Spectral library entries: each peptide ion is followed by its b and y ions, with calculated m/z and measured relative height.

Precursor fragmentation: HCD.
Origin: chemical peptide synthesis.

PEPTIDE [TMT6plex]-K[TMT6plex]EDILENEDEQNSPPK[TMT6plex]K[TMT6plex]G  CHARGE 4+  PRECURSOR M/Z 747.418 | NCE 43
294.218 / 2 = b1^2+
358.739 / 5 = b2^2+
416.252 / 100 = b3^2+
433.297 / 7 = y2
444.308 / 7 = y4^2+
472.794 / 16 = b4^2+
492.834 / 23 = y5^2+
529.337 / 15 = b5^2+
536.350 / 6 = y6^2+
587.428 / 3 = b1
593.371 / 3 = y7^2+
593.858 / 18 = b6^2+
650.879 / 10 = b7^2+
657.401 / 2 = y8^2+
715.401 / 6 = b8^2+
716.471 / 1 = b2
721.922 / 2 = y9^2+
772.914 / 12 = b9^2+
779.435 / 1 = y10^2+
790.555 / 2 = y3
831.498 / 13 = b3
837.435 / 3 = b10^2+
887.608 / 9 = y4
944.582 / 3 = b4
984.661 / 11 = y5
1057.666 / 2 = b5
1071.693 / 2 = y6
1185.736 / 1 = y7
1186.708 / 2 = b6

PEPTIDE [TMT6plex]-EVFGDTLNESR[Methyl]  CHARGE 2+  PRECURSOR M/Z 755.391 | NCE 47
189.135 / 50 = y1
276.167 / 50 = y2
359.213 / 100 = b1
405.209 / 4 = y3
458.281 / 34 = b2
519.252 / 3 = y4
605.350 / 11 = b3
632.336 / 2 = y5
662.371 / 6 = b4
733.384 / 10 = y6
777.398 / 30 = b5
878.446 / 8 = b6
905.432 / 1 = y8
1052.501 / 1 = y9

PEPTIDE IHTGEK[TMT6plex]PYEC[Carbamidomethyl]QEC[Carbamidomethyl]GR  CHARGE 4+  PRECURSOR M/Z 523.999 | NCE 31
175.119 / 10 = y1
232.140 / 14 = y2
251.150 / 35 = b2
299.178 / 2 = b6^3+
331.529 / 7 = b7^3+
352.198 / 5 = b3
392.171 / 42 = y3
405.155 / 8 = y6^2+
428.898 / 4 = b9^3+
448.264 / 100 = b6^2+
482.241 / 2 = b10^3+
496.790 / 12 = b7^2+
521.214 / 59 = y4
524.927 / 2 = b11^3+
538.262 / 4 = b5
578.322 / 40 = b8^2+
599.734 / 5 = y9^2+
642.843 / 44 = b9^2+
649.272 / 34 = y5
722.858 / 10 = b10^2+
786.888 / 6 = b11^2+
809.303 / 27 = y6
895.520 / 5 = b6
938.345 / 4 = y7
1101.409 / 2 = y8

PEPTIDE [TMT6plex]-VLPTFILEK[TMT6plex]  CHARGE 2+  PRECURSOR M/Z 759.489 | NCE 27
329.239 / 56 = b1
376.276 / 20 = y1
442.323 / 100 = b2
505.318 / 10 = y2
538.831 / 4 = y7^2+
539.375 / 2 = b3
595.373 / 11 = y8^2+
618.402 / 12 = y3
640.423 / 4 = b4
731.486 / 9 = y4
787.492 / 8 = b5
878.555 / 4 = y5
900.576 / 8 = b6
979.603 / 3 = y6
1013.660 / 3 = b7
1076.655 / 68 = y7
1142.702 / 9 = b8
1189.739 / 23 = y8

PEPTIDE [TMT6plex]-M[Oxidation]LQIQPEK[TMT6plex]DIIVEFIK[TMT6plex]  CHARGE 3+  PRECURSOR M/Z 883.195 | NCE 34
376.276 / 100 = y1
489.360 / 40 = y2
636.428 / 40 = y3
765.471 / 40 = y4
779.439 / 60 = b9^2+
782.000 / 40 = y9^2+
835.981 / 20 = b10^2+
859.491 / 20 = b5
864.539 / 60 = y5
892.523 / 40 = b11^2+
895.047 / 100 = y11^2+
942.057 / 20 = b12^2+
959.077 / 20 = y12^2+
977.623 / 40 = y6
1006.579 / 20 = b13^2+
1015.619 / 20 = y13^2+
1079.648 / 20 = y14^2+
1090.707 / 40 = y7
1136.190 / 20 = y15^2+